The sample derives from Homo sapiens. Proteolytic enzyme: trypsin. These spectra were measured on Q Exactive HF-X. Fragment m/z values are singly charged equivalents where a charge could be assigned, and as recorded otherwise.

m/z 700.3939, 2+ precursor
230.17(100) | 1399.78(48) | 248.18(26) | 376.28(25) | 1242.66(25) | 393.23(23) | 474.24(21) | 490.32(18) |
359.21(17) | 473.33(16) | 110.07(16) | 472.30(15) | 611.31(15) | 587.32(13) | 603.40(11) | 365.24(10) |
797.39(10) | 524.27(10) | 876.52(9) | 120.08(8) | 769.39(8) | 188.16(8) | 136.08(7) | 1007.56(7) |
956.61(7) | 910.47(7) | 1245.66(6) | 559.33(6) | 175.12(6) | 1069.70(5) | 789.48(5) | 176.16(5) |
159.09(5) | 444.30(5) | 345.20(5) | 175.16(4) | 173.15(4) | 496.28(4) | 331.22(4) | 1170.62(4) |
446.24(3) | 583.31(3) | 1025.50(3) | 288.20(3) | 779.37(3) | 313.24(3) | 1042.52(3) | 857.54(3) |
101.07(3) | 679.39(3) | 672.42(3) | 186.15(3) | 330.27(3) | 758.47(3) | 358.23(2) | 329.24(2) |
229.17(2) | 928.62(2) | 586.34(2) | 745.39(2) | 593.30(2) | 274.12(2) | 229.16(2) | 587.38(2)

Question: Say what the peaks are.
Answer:
m/z 136.08: Y immonium
m/z 159.09: W immonium
m/z 230.17: tag ion
m/z 365.24: a1
m/z 376.28: y1
m/z 393.23: b1
m/z 490.32: y2
m/z 496.28: a2
m/z 524.27: b2
m/z 583.31: a3
m/z 593.30: b3-H2O
m/z 603.40: y3
m/z 611.31: b3
m/z 769.39: a4
m/z 779.37: b4-H2O
m/z 789.48: y4
m/z 797.39: b4
m/z 876.52: y5
m/z 910.47: b5
m/z 1007.56: y6
m/z 1399.78: precursor

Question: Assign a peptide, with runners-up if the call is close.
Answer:
* [TMT6plex]-YMSWINK[TMT6plex] (prob. 0.99)

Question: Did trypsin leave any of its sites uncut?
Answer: It has none.

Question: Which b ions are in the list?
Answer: b1, b2, b3, b4 and b5.